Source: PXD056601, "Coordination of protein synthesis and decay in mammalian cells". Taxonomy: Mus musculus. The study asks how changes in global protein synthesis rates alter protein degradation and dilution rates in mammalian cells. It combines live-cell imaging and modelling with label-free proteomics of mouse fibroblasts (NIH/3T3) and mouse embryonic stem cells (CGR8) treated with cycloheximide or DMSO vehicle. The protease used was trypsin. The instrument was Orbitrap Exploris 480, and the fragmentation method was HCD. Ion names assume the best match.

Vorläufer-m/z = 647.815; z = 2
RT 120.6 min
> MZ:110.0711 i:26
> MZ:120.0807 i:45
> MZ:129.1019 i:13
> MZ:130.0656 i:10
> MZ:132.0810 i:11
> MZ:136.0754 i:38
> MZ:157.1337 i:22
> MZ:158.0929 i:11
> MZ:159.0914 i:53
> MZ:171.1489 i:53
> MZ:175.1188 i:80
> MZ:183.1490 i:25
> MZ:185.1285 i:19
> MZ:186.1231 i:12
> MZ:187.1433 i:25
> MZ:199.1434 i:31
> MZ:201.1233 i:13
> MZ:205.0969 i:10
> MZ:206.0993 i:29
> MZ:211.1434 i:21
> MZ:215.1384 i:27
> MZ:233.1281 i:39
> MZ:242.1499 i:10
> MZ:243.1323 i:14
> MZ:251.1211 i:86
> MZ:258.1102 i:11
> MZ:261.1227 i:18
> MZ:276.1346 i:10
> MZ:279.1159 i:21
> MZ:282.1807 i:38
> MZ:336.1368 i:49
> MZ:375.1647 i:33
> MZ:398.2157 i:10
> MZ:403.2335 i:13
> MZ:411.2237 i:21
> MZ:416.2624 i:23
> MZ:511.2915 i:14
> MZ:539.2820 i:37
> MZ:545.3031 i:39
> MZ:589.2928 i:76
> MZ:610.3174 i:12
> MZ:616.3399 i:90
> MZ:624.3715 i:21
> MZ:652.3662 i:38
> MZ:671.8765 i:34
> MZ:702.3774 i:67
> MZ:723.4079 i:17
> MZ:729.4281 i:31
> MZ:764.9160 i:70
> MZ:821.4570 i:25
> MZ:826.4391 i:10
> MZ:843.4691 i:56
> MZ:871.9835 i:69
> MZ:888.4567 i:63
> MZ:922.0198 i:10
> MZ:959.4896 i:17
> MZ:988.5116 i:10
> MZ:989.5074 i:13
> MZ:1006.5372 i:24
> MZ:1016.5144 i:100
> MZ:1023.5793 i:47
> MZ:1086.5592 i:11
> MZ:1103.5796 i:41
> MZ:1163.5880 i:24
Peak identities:
mz,ion
175.12,y1 +R
403.23,y3 +LD
589.29,y5 +GE
702.38,y6 +L
888.46,y7 +W
959.49,y8 +A
1016.51,y9 +G
1163.59,y10 +F
279.12,b2 +MF
336.14,b3 +G
158.09,y1-NH3
251.12,a2
276.13,FGA internal
120.08,imm. F
159.09,imm. W
Leading candidate: MFGAWLGELDR
Match confidence: 99%
Theoretical neutral mass: 1293.6176 Da
Intensity explained: 35%
Bonds covered: 8 of 10
Taxon: Mus musculus
Likely also present: IAPLAEGALPYNLAELQR/3 at m/z 647.03, with b2 185.13, b3 282.18, y3 416.26, y4 545.30, y5 616.34, b7 652.37, b8 723.41, y6 729.43, y7 843.47, y8 1006.54, y9 1103.58